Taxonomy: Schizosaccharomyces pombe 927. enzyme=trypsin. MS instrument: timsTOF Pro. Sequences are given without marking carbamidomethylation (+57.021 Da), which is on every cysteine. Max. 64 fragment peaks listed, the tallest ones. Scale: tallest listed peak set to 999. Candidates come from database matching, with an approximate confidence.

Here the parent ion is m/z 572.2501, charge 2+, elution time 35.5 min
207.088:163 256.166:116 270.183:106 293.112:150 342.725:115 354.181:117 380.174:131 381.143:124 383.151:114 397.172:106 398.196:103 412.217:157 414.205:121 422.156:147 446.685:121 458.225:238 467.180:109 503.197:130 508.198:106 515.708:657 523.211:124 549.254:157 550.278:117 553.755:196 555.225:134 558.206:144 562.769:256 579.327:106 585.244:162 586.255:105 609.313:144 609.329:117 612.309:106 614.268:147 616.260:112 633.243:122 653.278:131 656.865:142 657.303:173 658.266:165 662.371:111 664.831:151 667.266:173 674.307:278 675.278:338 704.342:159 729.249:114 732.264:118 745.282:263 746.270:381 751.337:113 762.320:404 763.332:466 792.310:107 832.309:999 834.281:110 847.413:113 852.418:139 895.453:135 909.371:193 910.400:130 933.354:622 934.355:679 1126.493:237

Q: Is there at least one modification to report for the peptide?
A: No, none.

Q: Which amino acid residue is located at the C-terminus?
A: R (arginine).

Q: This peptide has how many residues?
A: 9 residues.

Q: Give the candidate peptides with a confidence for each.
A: LPTSCSYCR (confidence 0.99)

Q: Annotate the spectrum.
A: 467.18 y7++; 515.71 y8++; 585.24 y4; 745.28 y5; 832.31 y6; 933.35 y7; 934.36 y7 iso1

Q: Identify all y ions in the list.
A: y4, y5, y6, y7 and y8.

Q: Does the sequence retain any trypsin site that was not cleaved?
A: None.

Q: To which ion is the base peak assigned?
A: The peak at m/z 832.309 is the ion y6, which here means the last 6 residues (SCSYCR), charge 1+.